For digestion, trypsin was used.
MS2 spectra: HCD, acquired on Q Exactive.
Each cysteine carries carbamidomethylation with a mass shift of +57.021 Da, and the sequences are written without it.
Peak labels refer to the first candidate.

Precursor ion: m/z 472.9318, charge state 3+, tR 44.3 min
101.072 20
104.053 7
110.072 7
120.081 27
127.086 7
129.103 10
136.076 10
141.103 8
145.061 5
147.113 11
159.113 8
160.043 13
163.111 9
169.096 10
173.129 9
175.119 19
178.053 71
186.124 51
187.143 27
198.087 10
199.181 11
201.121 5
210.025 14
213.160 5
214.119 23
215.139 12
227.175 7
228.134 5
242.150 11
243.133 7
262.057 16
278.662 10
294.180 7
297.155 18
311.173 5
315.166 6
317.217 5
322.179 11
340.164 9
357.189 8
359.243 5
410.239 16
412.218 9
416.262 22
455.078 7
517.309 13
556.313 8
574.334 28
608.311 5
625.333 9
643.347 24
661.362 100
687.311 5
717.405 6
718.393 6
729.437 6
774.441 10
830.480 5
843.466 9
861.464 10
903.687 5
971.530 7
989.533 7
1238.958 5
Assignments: y(1) = 175.119, y(3) = 359.243, y(4) = 416.262, y(5) = 517.309, y(6) = 574.334, y(7) = 661.362, y(8) = 774.441, y(9) = 861.464, y(10) = 989.533, b(2) = 214.119, b(3) = 315.166, b(5) = 556.313, b(6) = 643.347, b(8) = 843.466, y(6)-H2O 2+ = 278.662, y(7)-H2O 2+ = 322.179, y(10)-H2O = 971.530, b(3)-H2O = 297.155, b(4)-H2O = 410.239, b(6)-H2O = 625.333, a(2) = 186.124, SG internal = 145.061, TI-CO internal = 187.143, TI internal = 215.139, IQ internal = 242.150, imm. Q = 101.072
Best match: NVTIQSISGTGALR (prob. 0.99)
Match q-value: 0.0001 | Neutral mass: 1415.774 Da | Residues whose order the peaks leave open: N1-V2, A12-L13